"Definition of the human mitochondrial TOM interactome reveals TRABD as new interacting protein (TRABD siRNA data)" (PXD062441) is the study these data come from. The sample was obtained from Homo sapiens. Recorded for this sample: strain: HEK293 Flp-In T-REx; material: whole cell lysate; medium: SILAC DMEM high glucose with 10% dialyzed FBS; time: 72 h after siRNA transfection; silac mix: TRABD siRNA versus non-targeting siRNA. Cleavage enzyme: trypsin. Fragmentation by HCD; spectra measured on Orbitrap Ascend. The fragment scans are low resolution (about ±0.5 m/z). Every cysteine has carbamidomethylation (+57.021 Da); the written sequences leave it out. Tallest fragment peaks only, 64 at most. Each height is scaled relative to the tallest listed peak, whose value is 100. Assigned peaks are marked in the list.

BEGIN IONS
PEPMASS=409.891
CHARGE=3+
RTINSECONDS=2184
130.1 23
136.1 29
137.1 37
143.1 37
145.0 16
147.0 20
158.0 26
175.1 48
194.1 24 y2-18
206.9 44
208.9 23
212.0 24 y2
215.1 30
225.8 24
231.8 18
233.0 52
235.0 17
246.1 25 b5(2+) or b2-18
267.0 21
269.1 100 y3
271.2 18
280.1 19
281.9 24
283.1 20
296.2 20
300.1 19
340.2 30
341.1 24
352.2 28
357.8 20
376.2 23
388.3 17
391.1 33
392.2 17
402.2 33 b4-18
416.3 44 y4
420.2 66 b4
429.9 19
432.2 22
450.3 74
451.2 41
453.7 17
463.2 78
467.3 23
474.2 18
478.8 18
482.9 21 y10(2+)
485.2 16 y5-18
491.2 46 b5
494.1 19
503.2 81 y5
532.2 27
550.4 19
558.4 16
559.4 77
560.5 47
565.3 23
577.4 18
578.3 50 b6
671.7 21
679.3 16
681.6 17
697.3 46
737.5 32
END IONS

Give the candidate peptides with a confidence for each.
R(+10)PVGASFSFGGK(+8) [99%]

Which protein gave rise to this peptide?
Protein transport protein Sec31A (SEC31A, O94979), residues 392 to 403.

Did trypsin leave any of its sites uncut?
No site was missed.